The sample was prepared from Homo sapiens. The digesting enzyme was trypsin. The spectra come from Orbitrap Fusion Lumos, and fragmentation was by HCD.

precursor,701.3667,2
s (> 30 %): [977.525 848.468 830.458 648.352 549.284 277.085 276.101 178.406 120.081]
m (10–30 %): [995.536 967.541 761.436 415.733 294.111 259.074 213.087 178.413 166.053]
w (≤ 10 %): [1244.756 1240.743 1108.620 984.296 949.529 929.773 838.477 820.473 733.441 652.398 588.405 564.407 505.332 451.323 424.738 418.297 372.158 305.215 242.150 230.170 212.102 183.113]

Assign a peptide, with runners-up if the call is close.
1. [TMTpro]-EDVLSFIQM[Oxidation] - secure, 99%

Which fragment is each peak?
[(166.053, "y1 +M[Oxidation]"), (294.111, "y2 +Q"), (549.284, "b2 +[TMTpro]-ED"), (648.352, "b3 +V"), (761.436, "b4 +L"), (848.468, "b5 +S"), (995.536, "b6 +F"), (1108.620, "b7 +I"), (276.101, "y2-H2O"), (277.085, "y2-NH3"), (830.458, "b5-H2O"), (977.525, "b6-H2O"), (733.441, "a4"), (820.473, "a5"), (967.541, "a6"), (242.150, "int(IQ)"), (120.081, "Imm-F"), (305.215, "intact tag")]

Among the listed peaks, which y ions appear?
y1 and y2.